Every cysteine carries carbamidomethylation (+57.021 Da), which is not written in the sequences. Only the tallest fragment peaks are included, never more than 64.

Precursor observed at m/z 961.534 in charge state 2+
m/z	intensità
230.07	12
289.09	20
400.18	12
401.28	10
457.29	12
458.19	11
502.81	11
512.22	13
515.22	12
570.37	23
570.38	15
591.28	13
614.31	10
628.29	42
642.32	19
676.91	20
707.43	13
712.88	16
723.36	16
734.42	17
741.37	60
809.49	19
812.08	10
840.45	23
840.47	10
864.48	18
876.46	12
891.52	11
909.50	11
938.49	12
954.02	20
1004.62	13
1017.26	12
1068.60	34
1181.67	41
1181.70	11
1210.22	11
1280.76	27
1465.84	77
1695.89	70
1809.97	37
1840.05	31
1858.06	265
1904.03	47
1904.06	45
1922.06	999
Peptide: ILDDGGAVILM[Oxidation]THLGRPK
Confidence: 90%
Formula: C84H144N24O25S | Monoisotopic mass: 1921.0455 Da | Bond coverage: 8 of 17 | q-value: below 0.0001 | Residues the ladder does not order: G5-A7, L10-T12, G15-K18
Peak assignments: 457.29: y4 | 570.38: y5 | 707.43: y6 | 723.36: b8-18 | 741.37: b8 | 891.52: y8-64 | 938.49: y8-17 | 1068.60: y9 | 1181.67: y10 | 1280.76: y11 | 1465.84: y14 | 1695.89: y16 | 1922.06: p

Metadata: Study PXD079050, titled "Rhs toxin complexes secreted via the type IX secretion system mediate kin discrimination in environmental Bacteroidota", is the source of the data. Organism of origin: Chryseobacterium nematophagum. The sample: material: culture supernatant (secreted proteins); time: overnight culture; extract: TCA precipitation. Proteins were cut into peptides with trypsin. What were the spectra measured on? timsTOF HT.